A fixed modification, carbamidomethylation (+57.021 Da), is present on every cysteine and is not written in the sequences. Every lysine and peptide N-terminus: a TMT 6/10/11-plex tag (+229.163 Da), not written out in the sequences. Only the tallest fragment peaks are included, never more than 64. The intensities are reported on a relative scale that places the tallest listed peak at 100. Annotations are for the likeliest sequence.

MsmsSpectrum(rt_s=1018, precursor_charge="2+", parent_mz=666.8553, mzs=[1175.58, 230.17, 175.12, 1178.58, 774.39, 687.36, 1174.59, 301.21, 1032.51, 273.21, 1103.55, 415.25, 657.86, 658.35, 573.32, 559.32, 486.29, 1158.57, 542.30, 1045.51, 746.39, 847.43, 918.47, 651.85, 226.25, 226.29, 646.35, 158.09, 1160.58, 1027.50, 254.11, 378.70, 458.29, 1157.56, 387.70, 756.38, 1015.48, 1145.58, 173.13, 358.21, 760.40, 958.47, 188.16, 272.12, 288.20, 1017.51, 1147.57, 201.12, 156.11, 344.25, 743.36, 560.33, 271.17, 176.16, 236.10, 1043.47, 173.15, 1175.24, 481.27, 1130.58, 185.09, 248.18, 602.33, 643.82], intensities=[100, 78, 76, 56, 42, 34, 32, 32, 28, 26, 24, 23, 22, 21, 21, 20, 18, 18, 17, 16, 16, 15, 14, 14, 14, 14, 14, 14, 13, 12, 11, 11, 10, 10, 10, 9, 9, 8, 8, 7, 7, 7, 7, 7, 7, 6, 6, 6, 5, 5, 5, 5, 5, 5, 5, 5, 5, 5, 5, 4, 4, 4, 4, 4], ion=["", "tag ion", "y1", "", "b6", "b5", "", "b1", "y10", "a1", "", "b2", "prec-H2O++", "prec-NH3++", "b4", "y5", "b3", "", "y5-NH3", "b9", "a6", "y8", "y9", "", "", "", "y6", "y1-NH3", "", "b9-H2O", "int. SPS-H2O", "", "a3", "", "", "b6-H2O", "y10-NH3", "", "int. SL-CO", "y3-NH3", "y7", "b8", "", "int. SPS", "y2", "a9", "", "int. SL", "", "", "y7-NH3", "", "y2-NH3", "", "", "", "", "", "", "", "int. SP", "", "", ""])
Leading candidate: ANASNSPSSLR
Posterior probability: 0.99
Modifications: only the fixed ones
Theoretical neutral mass: 1331.6996 Da
Explained intensity: 63%
Bonds covered: 9 of 10
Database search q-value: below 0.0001
Protein match: BEN domain-containing protein 3 (BEND3, Q5T5X7)
Residues: 159-169
Taxon: Homo sapiens
Measured neutral mass: 1331.696 Da

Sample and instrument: Species: Homo sapiens. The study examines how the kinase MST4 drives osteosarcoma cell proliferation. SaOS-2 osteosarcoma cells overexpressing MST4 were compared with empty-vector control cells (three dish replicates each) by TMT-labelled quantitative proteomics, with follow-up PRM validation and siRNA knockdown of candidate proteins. Recorded for this sample: strain: SaOS-2; material: osteosarcoma cells; tmt mix: MST4 overexpression and empty vector control, three replicates each. Peptides were produced with trypsin as the protease. Run on Orbitrap Fusion, fragmented with HCD.